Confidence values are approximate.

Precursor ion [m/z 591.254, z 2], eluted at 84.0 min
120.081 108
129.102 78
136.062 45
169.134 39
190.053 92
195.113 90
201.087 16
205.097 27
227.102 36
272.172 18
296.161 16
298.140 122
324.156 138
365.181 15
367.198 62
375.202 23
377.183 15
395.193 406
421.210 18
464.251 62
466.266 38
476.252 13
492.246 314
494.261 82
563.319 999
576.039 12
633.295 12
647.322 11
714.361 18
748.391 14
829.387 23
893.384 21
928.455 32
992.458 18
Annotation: 190.053 [b1] | 272.172 [y2] | 647.322 [y5] | 714.361 [y6-CH4SO] | 829.387 [y7-CH4SO] | 893.384 [y7] | 928.455 [y8-CH4SO] | 992.458 [y8]
Best match: (ac)-M(ox)VDMM(ox)DLPR, likely / (ac)-M(ox)VDM(ox)MDLPR, long shot
Species: Homo sapiens | Measured neutral mass: 1180.493 Da

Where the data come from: Sample: Homo sapiens. Sample conditions: strain: MDA-MB-231; material: cell lysate; extract: RNA pull-down with biotinylated antisense probe, on-bead tryptic digest. Peptides were produced with trypsin as the protease. Acquisition: HCD on Orbitrap Exploris 480.